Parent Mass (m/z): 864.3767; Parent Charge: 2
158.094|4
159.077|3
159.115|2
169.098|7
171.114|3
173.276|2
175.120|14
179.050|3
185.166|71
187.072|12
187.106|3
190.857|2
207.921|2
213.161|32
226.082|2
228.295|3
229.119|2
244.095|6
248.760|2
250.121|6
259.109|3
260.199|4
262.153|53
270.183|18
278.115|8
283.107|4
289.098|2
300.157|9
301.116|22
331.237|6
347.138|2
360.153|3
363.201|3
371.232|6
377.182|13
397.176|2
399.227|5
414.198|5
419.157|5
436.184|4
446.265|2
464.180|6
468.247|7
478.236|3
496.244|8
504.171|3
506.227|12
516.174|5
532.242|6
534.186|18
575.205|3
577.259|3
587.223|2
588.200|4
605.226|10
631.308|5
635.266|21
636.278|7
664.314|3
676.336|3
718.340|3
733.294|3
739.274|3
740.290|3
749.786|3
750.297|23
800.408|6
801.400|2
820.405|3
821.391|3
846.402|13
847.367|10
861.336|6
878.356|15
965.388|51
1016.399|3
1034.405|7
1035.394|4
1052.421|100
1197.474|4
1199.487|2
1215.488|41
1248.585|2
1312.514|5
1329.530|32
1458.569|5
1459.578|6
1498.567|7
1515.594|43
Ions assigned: y1 at 175.120 | y2 at 262.153 | y3 at 377.182 | y4 at 506.227 | y5 at 635.266 | y6 at 750.297 | y7 at 878.356 | y8 at 965.388 | y9 at 1052.421 | y10 at 1215.488 | y11 at 1329.530 | y12 at 1458.569 | y13 at 1515.594 | b2 at 213.161 | b3 at 270.183 | b4 at 399.227 | b6 at 676.336 | y1-NH3 at 158.094 | y3-NH3 at 360.153 | y7-NH3 at 861.336 | y9-H2O at 1034.405 | y9-NH3 at 1035.394 | y10-H2O at 1197.474 | y11-NH3 at 1312.514 | y13-NH3 at 1498.567 | y13-NH3(2+) at 749.786 | b5-NH3 at 496.244 | a2 at 185.166 | a4 at 371.232 | internal GE-CO at 159.077 | internal LG at 171.114 | internal GE at 187.072 | internal EN-H2O at 226.082 | internal EN at 244.095 | internal NY-CO at 250.121 | internal NY at 278.115 | internal GEN-H2O at 283.107 | internal LGE at 300.157 | internal GEN at 301.116 | internal LGEN at 414.198 | internal GENY at 464.180 | y12 13C at 1459.578
Peptide: VLGENYSSQDEEDSR (99%)
PTMs: none
Molecular formula: C69H106N20O32
Intensity explained: 78%
Bond coverage: 13 of 14
Protein's organism: Bombyx mori

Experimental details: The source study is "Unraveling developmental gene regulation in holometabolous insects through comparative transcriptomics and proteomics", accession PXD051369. The sample analysed here came from Bombyx mori. Recorded for this sample: material: whole animal; time: egg, freshly laid (white); stage: egg. The proteins were cleaved with trypsin. Mass spectrometer: Orbitrap Exploris 480. Fragmentation method: HCD.